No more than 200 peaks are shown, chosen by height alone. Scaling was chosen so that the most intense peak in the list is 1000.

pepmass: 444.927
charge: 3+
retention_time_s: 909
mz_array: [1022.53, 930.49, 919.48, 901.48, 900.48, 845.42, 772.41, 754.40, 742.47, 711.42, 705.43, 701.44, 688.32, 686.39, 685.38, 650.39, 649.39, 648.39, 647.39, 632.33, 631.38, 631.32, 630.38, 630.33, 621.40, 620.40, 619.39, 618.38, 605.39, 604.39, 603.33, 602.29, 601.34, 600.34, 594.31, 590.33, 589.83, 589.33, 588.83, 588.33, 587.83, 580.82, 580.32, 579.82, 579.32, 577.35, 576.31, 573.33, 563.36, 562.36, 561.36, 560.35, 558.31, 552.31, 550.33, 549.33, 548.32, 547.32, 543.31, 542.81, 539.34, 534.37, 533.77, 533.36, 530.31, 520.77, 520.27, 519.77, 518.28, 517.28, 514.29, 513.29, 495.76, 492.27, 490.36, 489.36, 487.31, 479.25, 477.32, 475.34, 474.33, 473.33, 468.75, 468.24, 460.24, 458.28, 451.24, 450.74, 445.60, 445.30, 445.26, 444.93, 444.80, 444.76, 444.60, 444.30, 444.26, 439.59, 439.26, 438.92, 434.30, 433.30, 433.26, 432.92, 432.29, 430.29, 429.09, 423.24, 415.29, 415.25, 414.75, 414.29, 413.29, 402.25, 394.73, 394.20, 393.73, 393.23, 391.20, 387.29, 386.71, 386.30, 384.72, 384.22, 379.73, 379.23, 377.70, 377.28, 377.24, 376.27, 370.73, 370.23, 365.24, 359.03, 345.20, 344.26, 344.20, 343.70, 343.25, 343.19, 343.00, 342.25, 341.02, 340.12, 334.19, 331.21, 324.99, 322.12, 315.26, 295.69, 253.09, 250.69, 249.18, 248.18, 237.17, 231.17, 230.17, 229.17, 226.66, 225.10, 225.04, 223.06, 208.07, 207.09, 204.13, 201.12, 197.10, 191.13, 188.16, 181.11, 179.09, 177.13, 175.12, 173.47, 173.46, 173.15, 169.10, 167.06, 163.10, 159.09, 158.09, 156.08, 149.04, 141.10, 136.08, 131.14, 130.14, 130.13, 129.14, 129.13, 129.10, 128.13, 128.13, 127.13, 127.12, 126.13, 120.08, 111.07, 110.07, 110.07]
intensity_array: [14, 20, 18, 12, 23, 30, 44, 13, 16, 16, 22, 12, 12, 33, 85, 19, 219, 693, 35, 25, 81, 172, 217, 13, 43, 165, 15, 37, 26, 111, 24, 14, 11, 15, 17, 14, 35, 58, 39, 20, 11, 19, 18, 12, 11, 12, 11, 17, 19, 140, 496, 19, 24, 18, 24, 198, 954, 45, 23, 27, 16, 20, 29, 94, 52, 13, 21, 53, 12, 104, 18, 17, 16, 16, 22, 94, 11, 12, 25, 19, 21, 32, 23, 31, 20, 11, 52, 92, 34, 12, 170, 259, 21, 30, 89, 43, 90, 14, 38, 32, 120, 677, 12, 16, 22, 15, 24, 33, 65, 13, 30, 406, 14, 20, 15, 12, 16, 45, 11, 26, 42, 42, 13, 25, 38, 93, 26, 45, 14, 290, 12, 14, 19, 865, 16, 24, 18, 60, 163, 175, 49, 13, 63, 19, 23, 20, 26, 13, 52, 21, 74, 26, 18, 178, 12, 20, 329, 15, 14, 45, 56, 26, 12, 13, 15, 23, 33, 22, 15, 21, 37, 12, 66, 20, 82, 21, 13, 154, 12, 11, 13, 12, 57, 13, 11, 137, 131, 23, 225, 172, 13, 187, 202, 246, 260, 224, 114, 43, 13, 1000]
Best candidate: (tmt)-LAFSHDGK(tmt)
Confidence: confident
Modifications: a TMT 6/10/11-plex tag on the N-terminus and a TMT 6/10/11-plex tag on K8
Monoisotopic mass: 1331.7603 Da
Explained intensity: 69%
Source protein: Uncharacterized protein (CTHT_0058290, G0SCS8)
Species: Chaetomium thermophilum
Precursor neutral mass: 1331.759 Da
Order not shown by the fragments: none
Fragment matches:
immonium H: 110.07
immonium H 13C: 111.07
immonium F: 120.08
reporter ion: 126.13
reporter ion: 127.12
reporter ion: 127.13
reporter ion: 128.13
reporter ion: 128.13
reporter ion: 129.13
reporter ion: 129.14
reporter ion: 130.13
reporter ion: 130.14
reporter ion: 131.14
SH-CO internal: 197.10
SH-H2O internal: 207.09
SH internal: 225.10
intact tag: 230.17
intact tag 13C: 231.17
HD internal: 253.09
a1: 315.26
SHD-H2O internal: 322.12
y4-H2O^2: 334.19
SHD internal: 340.12
y4^2: 343.19
b1: 343.25
y4^2 13C: 343.70
y4^2 13C2: 344.20
b1 13C: 344.26
y1: 376.27
y1 13C: 377.28
y5-H2O^2: 377.70
b5-H2O^2: 384.22
b5-H2O^2 13C: 384.72
a2: 386.30
y5^2: 386.71
b5^2: 393.23
b5^2 13C: 393.73
b2: 414.29
b2 13C: 415.29
y2: 433.30
y2 13C: 434.30
precursor-H2O^3: 438.92
precursor-H2O^3 13C: 439.26
precursor-H2O^3 13C2: 439.59
precursor^3: 444.93
precursor^3 13C: 445.26
precursor^3 13C2: 445.60
b6^2: 450.74
b6^2 13C: 451.24
y6^2: 460.24
b7^2: 479.25
y7^2: 495.76
y3-H2O: 530.31
a3: 533.36
a3 13C: 534.37
y3: 548.32
y3 13C: 549.33
y3 13C2: 550.33
b3: 561.36
b3 13C: 562.36
b3 13C2: 563.36
a4: 620.40
a4 13C: 621.40
b4-H2O: 630.38
b4-H2O 13C: 631.38
b4: 648.39
b4 13C: 649.39
b4 13C2: 650.39
y4: 685.38
y4 13C: 686.39
y5-H2O: 754.40
y5: 772.41
b6: 900.48
b6 13C: 901.48
y6: 919.48

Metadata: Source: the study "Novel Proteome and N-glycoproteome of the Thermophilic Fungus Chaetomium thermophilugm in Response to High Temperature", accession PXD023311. The material is from Thermochaetoides thermophila. Recorded for this sample: strain: CGMCC 3.17990; material: mycelium; medium: CCM medium; time: 3 days growth; temperature: 30, 50 and 55 °C mixed in one TMT set; fraction: 10. The protease here was trypsin. The spectra come from Q Exactive Plus, and fragmentation was by HCD.